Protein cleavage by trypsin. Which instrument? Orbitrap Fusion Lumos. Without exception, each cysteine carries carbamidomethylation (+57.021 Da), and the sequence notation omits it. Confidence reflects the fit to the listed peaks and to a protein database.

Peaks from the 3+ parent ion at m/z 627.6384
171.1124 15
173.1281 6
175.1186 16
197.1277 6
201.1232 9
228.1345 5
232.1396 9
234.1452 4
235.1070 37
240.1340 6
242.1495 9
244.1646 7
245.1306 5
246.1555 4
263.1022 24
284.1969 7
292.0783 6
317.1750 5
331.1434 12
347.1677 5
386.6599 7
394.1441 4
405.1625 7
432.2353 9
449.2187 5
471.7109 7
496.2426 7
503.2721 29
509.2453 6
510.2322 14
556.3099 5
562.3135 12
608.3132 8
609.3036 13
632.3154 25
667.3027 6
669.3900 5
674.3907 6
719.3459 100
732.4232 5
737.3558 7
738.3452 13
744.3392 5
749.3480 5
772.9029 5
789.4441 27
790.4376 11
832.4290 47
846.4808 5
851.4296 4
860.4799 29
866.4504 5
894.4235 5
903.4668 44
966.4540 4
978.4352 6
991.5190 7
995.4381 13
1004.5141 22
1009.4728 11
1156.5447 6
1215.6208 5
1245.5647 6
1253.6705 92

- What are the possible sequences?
    AVCMLSNTTAISEAWAR (high)

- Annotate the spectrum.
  {"719.35": "y6+", "832.43": "y7+", "903.47": "y8+", "503.27": "y4+", "632.32": "y5+", "1004.51": "y9+", "175.12": "y1+", "171.11": "b2+", "331.14": "b3+", "432.24": "y3+", "405.16": "internal CML", "978.44": "b9+", "246.16": "y2+"}